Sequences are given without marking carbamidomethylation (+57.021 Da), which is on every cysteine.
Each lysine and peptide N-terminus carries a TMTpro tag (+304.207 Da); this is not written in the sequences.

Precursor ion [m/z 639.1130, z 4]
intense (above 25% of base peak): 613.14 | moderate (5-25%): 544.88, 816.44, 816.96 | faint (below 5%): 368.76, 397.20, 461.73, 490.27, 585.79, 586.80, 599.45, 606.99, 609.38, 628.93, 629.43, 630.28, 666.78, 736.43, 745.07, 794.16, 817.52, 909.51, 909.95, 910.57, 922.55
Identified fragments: y(12)^3+ = 544.88 | y(12)^2+ = 816.96 | y(14)^2+ = 909.95 | b(4)^2+ = 368.76 | b(6) = 922.55 | y(14)^3+ = 606.99 | b(4) = 736.43 | b(2) = 490.27 | b(5)^2+ = 397.20 | y(5) = 629.43
Peptide: GQFVGEPASDKAEELLVR - toss-up
Observed mass: 2552.423 Da

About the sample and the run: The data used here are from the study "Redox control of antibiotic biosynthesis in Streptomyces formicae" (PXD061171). The sample was sourced from Streptomyces formicae. Sample details: material: whole-cell biomass; medium: SFM agar; time: 5 days growth. Digestion protease: trypsin. How were the spectra acquired? On Orbitrap Eclipse, using CID. Fragment masses are of low resolution, good to about 0.5 m/z.